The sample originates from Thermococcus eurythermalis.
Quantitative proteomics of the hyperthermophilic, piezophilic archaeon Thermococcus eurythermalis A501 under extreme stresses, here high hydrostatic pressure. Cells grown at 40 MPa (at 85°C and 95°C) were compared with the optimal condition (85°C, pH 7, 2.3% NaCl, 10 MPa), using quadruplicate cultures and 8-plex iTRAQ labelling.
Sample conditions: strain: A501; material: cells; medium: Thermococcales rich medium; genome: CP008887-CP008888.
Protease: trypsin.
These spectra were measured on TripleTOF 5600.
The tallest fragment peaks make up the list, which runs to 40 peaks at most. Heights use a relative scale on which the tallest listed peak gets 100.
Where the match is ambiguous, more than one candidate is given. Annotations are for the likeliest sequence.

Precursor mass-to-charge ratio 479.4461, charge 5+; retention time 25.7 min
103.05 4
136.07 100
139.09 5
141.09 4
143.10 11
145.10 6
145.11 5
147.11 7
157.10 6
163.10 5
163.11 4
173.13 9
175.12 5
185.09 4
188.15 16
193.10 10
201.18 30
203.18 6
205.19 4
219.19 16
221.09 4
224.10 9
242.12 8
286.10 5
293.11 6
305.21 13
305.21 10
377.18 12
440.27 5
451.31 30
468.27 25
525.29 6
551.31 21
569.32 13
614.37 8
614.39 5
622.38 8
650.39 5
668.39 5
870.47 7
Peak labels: [(451.31, "y1"), (614.37, "y2"), (468.27, "b1"), (569.32, "b2"), (668.39, "b3"), (551.31, "b2-18"), (650.39, "b3-18"), (440.27, "a1"), (157.10, "int. PS-28"), (185.09, "int. PS"), (293.11, "int. YE"), (136.07, "immonium Y"), (305.21, "whole tag")]
Best candidate: (itraq8)-YTVSDTQPSGYEFYK(itraq8), probability 90%
Calculated mass: 2392.2048 Da
Precursor mass error: -4.5 ppm
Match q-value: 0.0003
Protein's organism: Thermococcus eurythermalis
Order not fixed by the main ion series: S4-F13